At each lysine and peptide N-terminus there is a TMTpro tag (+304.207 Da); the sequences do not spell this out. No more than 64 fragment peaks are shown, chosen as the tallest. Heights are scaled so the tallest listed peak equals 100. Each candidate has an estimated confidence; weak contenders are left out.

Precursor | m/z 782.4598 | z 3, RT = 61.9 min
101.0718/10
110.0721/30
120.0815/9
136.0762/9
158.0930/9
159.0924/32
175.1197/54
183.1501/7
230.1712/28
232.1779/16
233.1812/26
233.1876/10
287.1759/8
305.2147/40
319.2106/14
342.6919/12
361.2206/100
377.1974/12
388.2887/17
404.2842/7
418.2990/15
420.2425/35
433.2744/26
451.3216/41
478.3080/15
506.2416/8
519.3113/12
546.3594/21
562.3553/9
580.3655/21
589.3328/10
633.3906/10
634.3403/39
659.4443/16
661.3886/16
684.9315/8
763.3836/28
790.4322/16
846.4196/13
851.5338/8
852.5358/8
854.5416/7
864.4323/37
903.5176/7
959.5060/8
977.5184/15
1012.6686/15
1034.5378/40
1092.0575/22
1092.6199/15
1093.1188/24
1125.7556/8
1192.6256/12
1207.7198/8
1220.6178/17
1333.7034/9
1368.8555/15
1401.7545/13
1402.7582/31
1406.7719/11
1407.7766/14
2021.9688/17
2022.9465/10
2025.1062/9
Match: DVDETIGWIKEK (almost certain)
Mods: only the fixed ones; Calculated mass: 2344.3460 Da; Precursor mass error: +4.9 ppm; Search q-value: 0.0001; Source protein: Spectrin alpha chain, non-erythrocytic 1 (Sptan1, P16546); Residues: 263-274
Assignments: 451.3216: y1, 580.3655: y2, 1012.6686: y3, 1125.7556: y4, 1368.8555: y6, 684.9315: y6^2+, 420.2425: b1, 519.3113: b2, 634.3403: b3, 763.3836: b4, 864.4323: b5, 977.5184: b6, 1034.5378: b7, 1220.6178: b8, 1333.7034: b9, 562.3553: y2-H2O, 846.4196: b5-H2O, 959.5060: b6-H2O, 1192.6256: a8, 159.0924: imm. W, 305.2147: tag ion
Probably mixed in: LQDEIQNMKEEMAR, 3+, precursor 781.75. Ions: 175.1197: y1, 377.1974: y3, 506.2416: y4, 546.3594: b2, 661.3886: b3, 790.4322: b4, 903.5176: b5

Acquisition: Sample species: Mus musculus. Recorded for this sample: run type: fraction series; material: liver; fraction: 48. Digestion was done with trypsin. Measured on Orbitrap Exploris 480 (HCD).